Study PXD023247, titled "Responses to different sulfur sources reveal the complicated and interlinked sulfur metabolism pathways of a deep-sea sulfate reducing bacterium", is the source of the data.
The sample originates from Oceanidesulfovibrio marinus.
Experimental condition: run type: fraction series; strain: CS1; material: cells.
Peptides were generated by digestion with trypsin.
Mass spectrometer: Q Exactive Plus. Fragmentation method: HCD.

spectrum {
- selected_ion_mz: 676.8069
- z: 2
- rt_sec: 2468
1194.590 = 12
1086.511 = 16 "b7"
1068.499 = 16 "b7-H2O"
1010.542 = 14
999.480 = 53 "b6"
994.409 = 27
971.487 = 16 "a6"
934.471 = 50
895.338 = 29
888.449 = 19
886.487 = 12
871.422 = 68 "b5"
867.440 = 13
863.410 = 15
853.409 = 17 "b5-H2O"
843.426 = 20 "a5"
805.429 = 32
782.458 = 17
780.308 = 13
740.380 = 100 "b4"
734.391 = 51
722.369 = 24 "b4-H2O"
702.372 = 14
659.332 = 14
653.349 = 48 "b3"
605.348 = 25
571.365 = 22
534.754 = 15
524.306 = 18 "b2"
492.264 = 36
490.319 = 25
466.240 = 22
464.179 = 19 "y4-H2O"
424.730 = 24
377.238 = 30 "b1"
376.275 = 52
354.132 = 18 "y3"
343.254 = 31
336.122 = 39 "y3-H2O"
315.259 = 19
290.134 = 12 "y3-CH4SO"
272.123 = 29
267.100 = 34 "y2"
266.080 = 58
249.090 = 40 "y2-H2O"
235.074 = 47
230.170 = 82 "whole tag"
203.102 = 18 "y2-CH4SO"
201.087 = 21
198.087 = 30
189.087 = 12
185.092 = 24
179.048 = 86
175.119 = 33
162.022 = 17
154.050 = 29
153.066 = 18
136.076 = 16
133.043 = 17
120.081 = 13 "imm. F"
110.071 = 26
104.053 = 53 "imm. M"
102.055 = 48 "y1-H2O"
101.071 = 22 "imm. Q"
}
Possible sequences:
1. (+229.16)-FFESMQSM(+15.99)T (almost certain, 99%)
Molecular formula: C56[13C]4H90N11[15N]O19S2 | Matched intensity: 44% | Cleavages seen: 7 of 8 | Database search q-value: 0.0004 | Species: Oceanidesulfovibrio marinus | Measured neutral mass: 1351.599 Da | Stretches of unproven order: M8-T9